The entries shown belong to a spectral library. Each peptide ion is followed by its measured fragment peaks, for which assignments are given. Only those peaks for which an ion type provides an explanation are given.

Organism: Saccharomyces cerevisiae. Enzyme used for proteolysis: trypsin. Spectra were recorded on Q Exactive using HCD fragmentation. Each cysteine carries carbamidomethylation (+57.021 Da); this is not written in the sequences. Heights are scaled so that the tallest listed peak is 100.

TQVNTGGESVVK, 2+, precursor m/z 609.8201
101.072 | 6 immonium Q; 102.055 | 9 immonium E; 129.103 | 100 y1-H2O; 130.087 | 15 y1-NH3; 147.113 | 40 y1;
216.099 | 24 internal-TGG; 226.082 | 8 internal-GGE-H2O; 230.114 | 68 b2; 244.094 | 16 internal-GGE; 329.181 | 13 b3;
600.814 | 17 prec-H2O++; 601.310 | 61 prec-NH3++; 618.349 | 6 y6; 675.374 | 12 y7; 776.419 | 16 y8;
890.459 | 36 y9; 989.528 | 35 y10
Confidence: 0.99

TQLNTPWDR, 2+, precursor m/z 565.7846
84.045 | 18 immonium Q-NH3; 86.097 | 100 immonium L/I; 87.056 | 9 immonium N; 88.040 | 7 immonium D; 101.072 | 8 immonium Q;
159.092 | 10 immonium W; 175.119 | 27 y1; 200.139 | 9 internal-LN-CO; 202.120 | 6 a2; 212.104 | 6 b2-H2O;
213.086 | 9 b2-NH3; 216.098 | 10 internal-NT; 228.135 | 9 internal-LN; 230.114 | 70 b2; 343.197 | 12 b3;
573.277 | 25 y4; 674.323 | 12 y5; 771.344 | 6 y6-NH3; 788.364 | 31 y6; 884.427 | 9 y7-NH3;
901.452 | 60 y7
Confidence: 0.99

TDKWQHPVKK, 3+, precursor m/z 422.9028
101.108 | 6 immonium K; 110.072 | 17 immonium H; 129.103 | 100 y1-H2O; 130.087 | 12 y1-NH3; 147.113 | 21 y1;
159.092 | 4 immonium W; 189.087 | 6 a2; 217.082 | 7 b2; 236.169 | 13 y4++; 257.197 | 4 y2-H2O;
275.208 | 6 y2; 325.224 | 4 internal-PVK; 389.221 | 3 y9+++; 398.691 | 6 b6++; 416.900 | 15 prec-H2O+++;
453.257 | 3 y7-NH3++; 461.767 | 8 y7++; 471.329 | 18 y4; 525.816 | 10 y8++; 583.328 | 7 y9++
Confidence: 0.99